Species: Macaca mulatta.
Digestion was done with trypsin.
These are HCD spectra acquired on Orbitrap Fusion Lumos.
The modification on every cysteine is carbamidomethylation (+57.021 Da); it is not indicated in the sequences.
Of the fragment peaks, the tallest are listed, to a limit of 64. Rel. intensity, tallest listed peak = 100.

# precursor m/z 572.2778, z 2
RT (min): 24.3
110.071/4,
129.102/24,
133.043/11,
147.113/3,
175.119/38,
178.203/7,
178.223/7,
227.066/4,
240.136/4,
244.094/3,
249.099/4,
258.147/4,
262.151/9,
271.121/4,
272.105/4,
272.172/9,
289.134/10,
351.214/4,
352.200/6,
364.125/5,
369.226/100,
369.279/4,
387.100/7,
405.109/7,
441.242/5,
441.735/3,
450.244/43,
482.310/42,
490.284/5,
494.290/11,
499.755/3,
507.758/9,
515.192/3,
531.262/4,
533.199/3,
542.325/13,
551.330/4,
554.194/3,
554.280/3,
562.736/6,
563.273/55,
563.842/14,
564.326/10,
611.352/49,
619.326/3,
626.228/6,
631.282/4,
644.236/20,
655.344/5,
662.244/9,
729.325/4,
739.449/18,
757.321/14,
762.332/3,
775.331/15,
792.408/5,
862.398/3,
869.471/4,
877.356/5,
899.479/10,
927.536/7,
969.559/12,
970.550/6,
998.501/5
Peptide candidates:
- EDCKELPPR [firm]
Explained intensity: 69%; Bonds covered: 8 of 8; Neutral mass: 1142.541 Da
Fragment annotation: 133.043 imm(C(cam)), 175.119 y1, 227.066 b2-18, 240.136 internal KE-18, 258.147 internal KE, 272.172 y2, 289.134 internal CK, 351.214 y3-18, 352.200 y3-17, 369.226 y3, 387.100 b3-18, 405.109 b3, 441.242 y7-18^2, 441.735 y7-17^2, 450.244 y7^2, 482.310 y4, 507.758 y8^2, 515.192 b4-18, 531.262 internal CKEL, 533.199 b4, 563.273 prec-18^2, 611.352 y5, 644.236 b5-18, 662.244 b5, 739.449 y6, 757.321 b6-18, 775.331 b6, 899.479 y7